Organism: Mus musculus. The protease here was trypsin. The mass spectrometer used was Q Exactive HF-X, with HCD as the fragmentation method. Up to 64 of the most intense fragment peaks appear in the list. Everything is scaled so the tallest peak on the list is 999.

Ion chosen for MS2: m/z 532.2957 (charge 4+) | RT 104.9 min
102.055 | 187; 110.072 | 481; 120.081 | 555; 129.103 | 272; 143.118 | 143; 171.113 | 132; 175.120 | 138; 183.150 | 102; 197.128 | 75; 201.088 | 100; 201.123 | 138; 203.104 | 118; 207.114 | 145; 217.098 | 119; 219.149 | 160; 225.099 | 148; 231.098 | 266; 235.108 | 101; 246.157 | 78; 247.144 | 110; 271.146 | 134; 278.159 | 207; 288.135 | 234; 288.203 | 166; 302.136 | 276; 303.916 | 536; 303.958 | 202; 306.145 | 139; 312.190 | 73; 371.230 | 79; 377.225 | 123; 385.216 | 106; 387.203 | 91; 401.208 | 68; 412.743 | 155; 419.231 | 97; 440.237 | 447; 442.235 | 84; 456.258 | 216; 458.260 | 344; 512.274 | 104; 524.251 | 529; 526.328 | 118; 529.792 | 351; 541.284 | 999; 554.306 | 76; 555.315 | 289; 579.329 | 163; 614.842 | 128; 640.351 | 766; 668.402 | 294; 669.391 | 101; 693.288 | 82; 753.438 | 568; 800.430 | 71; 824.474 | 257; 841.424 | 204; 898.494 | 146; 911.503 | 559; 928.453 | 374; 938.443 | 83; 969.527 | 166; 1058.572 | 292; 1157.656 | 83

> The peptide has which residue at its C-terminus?
R = arginine.

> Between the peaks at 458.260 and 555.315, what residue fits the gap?
Delta = 97.055; match: proline (P) (residue mass 97.053).

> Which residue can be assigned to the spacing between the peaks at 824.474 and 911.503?
Difference 87.029, in line with serine (S) (residue mass 87.032).

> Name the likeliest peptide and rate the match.
TKDLPITEAVFSALVTGHAR
Assignment confidence: 99%

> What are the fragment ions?
541.28 -> y5, 640.35 -> y6, 753.44 -> y7, 911.50 -> y9, 120.08 -> imm. F, 524.25 -> y5-NH3, 110.07 -> imm. H, 440.24 -> y4, 529.79 -> y10²⁺, 458.26 -> b4, 668.40 -> b6, 1058.57 -> y10, 555.32 -> b5, 302.14 -> int TEA, 231.10 -> int TE, 824.47 -> y8, 288.14 -> int FSA-H2O, 456.26 -> y9²⁺, 278.16 -> b5²⁺, 102.06 -> imm. E, 969.53 -> b9, 579.33 -> y11²⁺, 219.15 -> int VF-CO, 412.74 -> y8²⁺, 898.49 -> b8, 207.11 -> int FS-CO, 143.12 -> int AV-CO, 306.15 -> int FSA, 175.12 -> y1, 201.12 -> int VT, 271.15 -> y5²⁺, 171.11 -> int AV, 614.84 -> y12²⁺, 377.23 -> y7²⁺, 217.10 -> int FS-H2O, 203.10 -> int TE-CO, 247.14 -> int VF, 512.27 -> int PITEA, 235.11 -> int FS, 201.09 -> int EA, 419.23 -> int FSAL, 1157.66 -> y11, 371.23 -> int SALV, 246.16 -> y2, 312.19 -> int PIT